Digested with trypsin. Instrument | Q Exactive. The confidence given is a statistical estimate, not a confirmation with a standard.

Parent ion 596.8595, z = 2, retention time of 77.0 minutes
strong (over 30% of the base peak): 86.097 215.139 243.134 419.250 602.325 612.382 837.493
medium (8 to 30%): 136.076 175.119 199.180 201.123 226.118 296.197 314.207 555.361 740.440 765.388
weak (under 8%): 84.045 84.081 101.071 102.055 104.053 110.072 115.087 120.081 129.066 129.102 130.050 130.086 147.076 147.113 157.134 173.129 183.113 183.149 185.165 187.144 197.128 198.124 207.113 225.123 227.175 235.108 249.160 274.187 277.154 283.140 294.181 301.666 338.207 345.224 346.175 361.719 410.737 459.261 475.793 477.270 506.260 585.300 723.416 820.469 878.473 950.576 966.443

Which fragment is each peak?
imm E-H2O = 84.045; imm L/I = 86.097; imm Q = 101.071; a1 = 102.055; y1 = 175.119; int PQ-CO = 198.124; int IL-CO = 199.180; a2 = 215.139; b2-H2O = 225.123; int PQ = 226.118; int IL = 227.175; b2 = 243.134; y2 = 274.187; int PQG = 283.140; b3-H2O = 338.207; y3 = 345.224; y8-NH3²⁺ = 410.737; y8²⁺ = 419.250; y9²⁺ = 475.793; y5 = 555.361; y6 = 612.382; y7-NH3 = 723.416; y7 = 740.440; y8-NH3 = 820.469; y8 = 837.493; y9 = 950.576

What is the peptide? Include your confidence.
1. EILPQGPIAVR	0.90
Probably mixed in: LSLLYPATTGR [z=2] - b2 = 201.123; b3 = 314.207; y6 = 602.325; y7 = 765.388; y8 = 878.473